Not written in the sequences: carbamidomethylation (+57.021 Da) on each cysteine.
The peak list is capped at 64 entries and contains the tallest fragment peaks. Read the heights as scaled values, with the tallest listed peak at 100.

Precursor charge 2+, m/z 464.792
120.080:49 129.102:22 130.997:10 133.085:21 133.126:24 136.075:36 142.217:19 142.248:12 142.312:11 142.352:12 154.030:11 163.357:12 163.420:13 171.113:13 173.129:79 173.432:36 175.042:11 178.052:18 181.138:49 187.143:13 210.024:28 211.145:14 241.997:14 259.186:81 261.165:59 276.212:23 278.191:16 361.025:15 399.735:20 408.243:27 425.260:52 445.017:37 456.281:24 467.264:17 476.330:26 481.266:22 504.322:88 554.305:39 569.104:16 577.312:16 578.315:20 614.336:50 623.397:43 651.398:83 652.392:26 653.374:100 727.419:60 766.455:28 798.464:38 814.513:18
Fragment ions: 181.138 is y1 +R[Label:13C(6)]; 278.191 is y2 +P; 425.260 is y3 +F; 554.305 is y4 +E; 653.374 is y5 +V; 408.243 is y6²⁺ +R[Label:13C(6)]; 276.212 is b2 +LR[Label:13C(6)]; 504.322 is b4 +VE; 651.398 is b5 +F; 261.165 is y2-NH3; 798.464 is y6-NH3; 399.735 is y6-NH3²⁺; 259.186 is b2-NH3; 476.330 is a4; 623.397 is a5; 456.281 is precursor-NH3²⁺; 120.080 is F immonium
Sequence: LR[Label:13C(6)]VEFPR[Label:13C(6)], 99%
Mods: a heavy SILAC label on R2 and a heavy SILAC label on R7
Theoretical neutral mass: 927.5693 Da
Intensity explained: 52%
Bonds covered: 6 of 6
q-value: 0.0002
Precursor neutral mass: 927.569 Da

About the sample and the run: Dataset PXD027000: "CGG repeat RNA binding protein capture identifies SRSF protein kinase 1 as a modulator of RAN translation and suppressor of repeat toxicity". Sample origin: Homo sapiens. The sample: strain: HEK293T; material: cells; extract: FLAG pull-down of PP7-tagged RNA. Cleavage enzyme: trypsin. The mass spectrometer used was Orbitrap Fusion, with HCD as the fragmentation method.